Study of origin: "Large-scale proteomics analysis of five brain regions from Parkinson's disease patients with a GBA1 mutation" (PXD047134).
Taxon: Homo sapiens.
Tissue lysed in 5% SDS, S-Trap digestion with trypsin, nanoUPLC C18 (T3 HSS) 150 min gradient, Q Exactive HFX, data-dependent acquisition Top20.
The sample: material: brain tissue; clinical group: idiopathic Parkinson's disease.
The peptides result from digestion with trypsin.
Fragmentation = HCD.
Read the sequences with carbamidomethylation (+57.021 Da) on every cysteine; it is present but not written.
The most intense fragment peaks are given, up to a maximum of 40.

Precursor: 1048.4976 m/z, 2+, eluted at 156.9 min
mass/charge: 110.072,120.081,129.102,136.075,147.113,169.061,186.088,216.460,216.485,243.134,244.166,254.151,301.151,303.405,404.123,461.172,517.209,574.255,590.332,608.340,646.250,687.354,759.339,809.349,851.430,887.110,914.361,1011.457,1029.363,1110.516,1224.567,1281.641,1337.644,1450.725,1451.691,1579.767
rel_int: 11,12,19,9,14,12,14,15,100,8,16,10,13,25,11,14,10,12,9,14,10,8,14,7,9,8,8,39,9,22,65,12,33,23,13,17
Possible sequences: {"QCDLELINVCNENSLFK": 0.99}
Mods: only the fixed ones
Calculated monoisotopic mass: 2094.9714 Da
Error: +4.4 ppm
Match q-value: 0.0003
Protein match: Clathrin heavy chain 1 (CLTC, Q00610)
Precursor neutral mass: 2094.981 Da
Peptide ends: one end was not made by the enzyme
Stretches of unproven order: Q1-D3, N11-E12, N13-F16
Annotated peaks: y_10 = 1224.567; y_8 = 1011.457; y_11 = 1337.644; y_12 = 1450.725; y_9 = 1110.516; y_1-H2O = 129.102; y_13 = 1579.767; y_5 = 608.340; b_6 = 759.339; y_1 = 147.113; imm F = 120.081; b_3 = 404.123; b_4 = 517.209; b_5 = 646.250; y_5-H2O = 590.332; y_7 = 851.430; int LE = 243.134